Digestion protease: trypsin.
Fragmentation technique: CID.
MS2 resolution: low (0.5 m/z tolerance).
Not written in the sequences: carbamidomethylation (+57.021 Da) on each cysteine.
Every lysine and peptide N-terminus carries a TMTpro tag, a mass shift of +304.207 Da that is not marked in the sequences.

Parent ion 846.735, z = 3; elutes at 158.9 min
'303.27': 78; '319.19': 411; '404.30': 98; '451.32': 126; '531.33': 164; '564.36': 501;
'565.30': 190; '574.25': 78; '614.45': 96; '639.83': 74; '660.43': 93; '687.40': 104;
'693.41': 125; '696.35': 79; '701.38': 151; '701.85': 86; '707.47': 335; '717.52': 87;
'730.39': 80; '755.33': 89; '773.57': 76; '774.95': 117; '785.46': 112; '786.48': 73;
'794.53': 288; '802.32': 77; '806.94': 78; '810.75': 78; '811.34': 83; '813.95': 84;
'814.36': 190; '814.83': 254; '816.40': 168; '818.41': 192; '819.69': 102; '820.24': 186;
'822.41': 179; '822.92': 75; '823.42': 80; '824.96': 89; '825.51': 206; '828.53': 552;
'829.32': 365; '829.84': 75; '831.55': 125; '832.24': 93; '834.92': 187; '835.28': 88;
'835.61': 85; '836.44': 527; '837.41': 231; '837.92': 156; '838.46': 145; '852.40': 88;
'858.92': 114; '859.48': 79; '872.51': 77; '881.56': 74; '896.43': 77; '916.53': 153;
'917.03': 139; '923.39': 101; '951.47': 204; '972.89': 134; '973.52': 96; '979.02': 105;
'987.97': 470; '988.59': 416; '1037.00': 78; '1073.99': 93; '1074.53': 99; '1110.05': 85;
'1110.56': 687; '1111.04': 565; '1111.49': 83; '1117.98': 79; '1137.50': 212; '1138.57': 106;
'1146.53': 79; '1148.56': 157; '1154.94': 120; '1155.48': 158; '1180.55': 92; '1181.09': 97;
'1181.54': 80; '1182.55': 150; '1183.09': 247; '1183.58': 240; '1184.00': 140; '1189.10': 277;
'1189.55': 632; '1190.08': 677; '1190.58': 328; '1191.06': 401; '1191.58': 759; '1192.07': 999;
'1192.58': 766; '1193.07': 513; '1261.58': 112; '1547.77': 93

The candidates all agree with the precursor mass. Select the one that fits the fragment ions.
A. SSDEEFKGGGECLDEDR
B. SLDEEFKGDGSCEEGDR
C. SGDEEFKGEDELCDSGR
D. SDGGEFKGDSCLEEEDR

Selected: C, SGDEEFKGEDELCDSGR. The b and y ion matches total 8 for A, 4 for B, 20 for C and 7 for D.

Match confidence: secure, 99%
Matched peaks: 319.19 y3+, 564.36 b3+, 565.30 b3+ M+1, 693.41 b4+, 701.38 b7++, 707.47 y6+, 785.46 y11++ or b9-H2O++, 794.53 b9++, 818.41 y7-H2O+, 822.41 b5+, 836.44 y7+, 837.41 y7+ M+1, 858.92 y12++, 916.53 b11++, 923.39 y13++, 951.47 y8+, 987.97 y14++, 1073.99 y16++, 1110.56 b14++, 1137.50 y10+, 1138.57 y10+ M+1, 1182.55 b16++